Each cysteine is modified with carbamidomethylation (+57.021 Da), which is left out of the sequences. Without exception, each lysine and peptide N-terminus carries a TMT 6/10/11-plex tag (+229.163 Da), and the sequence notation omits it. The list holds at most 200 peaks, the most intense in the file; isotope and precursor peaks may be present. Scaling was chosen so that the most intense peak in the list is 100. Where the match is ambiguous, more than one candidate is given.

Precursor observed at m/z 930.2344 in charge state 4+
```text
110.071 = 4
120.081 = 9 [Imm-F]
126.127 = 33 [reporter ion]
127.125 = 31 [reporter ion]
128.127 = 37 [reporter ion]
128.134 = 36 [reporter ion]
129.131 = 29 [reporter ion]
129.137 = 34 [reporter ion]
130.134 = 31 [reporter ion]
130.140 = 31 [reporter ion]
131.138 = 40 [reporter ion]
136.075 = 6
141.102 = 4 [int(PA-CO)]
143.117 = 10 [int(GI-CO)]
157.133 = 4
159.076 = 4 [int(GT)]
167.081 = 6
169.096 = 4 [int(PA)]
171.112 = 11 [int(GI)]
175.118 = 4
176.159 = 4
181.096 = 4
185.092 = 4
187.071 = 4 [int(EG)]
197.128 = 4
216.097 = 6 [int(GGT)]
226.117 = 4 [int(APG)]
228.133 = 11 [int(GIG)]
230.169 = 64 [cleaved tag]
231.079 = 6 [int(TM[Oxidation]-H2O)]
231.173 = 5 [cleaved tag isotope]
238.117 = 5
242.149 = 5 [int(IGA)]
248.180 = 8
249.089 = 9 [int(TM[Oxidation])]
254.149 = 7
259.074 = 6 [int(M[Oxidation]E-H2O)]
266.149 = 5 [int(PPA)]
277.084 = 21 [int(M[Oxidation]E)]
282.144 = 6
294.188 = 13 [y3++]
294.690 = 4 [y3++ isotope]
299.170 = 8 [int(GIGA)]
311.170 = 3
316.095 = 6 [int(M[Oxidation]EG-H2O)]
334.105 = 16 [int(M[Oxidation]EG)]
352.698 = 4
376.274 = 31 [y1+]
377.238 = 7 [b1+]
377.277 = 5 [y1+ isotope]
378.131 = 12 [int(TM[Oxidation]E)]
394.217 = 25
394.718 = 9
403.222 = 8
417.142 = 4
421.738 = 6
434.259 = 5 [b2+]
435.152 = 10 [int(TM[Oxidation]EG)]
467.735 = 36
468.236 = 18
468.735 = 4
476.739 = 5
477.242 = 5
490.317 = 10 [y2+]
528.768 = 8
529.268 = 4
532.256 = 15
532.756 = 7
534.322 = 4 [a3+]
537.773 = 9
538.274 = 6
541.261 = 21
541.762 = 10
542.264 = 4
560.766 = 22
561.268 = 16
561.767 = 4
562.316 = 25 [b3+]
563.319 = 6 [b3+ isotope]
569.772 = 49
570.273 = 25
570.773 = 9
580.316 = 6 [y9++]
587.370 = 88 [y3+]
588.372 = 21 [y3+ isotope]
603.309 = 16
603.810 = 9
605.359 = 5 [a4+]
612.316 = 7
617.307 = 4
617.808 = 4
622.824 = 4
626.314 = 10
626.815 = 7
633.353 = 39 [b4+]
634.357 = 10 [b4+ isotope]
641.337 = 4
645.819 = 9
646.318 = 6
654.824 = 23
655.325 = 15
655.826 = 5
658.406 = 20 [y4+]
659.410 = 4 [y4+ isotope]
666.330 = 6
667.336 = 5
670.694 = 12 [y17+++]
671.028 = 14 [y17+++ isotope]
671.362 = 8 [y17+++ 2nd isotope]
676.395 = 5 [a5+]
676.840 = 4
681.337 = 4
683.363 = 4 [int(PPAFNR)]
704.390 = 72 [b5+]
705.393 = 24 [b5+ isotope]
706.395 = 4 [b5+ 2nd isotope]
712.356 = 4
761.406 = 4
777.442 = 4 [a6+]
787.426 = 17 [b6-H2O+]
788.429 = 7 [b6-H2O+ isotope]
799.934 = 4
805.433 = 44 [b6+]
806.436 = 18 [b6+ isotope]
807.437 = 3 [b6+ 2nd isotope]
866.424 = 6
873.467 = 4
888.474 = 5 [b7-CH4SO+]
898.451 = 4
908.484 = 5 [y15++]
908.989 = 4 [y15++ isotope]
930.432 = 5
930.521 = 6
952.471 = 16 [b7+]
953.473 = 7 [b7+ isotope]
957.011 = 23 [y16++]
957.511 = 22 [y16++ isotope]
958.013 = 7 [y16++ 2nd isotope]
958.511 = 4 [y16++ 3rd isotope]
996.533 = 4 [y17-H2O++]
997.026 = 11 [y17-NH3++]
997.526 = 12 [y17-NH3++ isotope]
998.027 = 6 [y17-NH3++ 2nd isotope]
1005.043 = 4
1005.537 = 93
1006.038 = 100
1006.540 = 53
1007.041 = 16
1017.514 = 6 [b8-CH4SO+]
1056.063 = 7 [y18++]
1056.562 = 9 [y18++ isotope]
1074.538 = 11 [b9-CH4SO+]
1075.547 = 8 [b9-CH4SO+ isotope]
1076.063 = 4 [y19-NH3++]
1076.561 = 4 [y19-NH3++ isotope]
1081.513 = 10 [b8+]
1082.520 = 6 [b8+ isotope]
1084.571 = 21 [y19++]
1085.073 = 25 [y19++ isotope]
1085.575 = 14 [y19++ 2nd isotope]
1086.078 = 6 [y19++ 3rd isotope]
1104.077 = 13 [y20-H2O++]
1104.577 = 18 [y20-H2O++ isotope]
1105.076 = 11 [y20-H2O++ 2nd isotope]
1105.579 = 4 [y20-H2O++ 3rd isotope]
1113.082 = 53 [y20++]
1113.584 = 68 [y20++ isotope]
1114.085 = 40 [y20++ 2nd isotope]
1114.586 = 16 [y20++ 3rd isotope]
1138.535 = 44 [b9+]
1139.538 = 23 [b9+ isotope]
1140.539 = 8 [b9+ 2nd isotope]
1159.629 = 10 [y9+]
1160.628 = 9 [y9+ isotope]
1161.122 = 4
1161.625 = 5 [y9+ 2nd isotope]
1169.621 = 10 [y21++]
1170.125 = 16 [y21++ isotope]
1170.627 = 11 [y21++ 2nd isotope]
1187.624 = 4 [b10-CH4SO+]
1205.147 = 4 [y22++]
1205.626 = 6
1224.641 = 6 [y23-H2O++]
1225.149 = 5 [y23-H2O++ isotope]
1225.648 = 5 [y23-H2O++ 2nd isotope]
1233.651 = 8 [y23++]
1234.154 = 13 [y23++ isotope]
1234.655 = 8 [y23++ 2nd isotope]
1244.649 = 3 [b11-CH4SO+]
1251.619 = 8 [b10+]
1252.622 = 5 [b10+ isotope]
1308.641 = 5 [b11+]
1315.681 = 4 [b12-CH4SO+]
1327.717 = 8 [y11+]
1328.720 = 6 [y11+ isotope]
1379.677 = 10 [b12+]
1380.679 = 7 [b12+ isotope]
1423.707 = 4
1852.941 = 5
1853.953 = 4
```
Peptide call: FGQAATM[Oxidation]EGIGAIGGTPPAFNRPAPGAEFAPNK at M+1
Confidence: 0.90
Chemical formula: C161[13C]8H260N42[15N]2O48S | Theoretical neutral mass: 3715.9186 Da | Measured neutral mass: 3716.908 Da (M+1 peak)

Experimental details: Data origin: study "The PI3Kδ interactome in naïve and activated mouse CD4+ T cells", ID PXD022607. The sample was sourced from Mus musculus. Experimental condition: material: CD4+ T cell blasts; extract: streptavidin affinity purification; mixed: p110δ-AviTag vs control pull-down, unstimulated vs TCR-stimulated. Digestion: trypsin. Recorded with HCD fragmentation (instrument: Q Exactive Plus).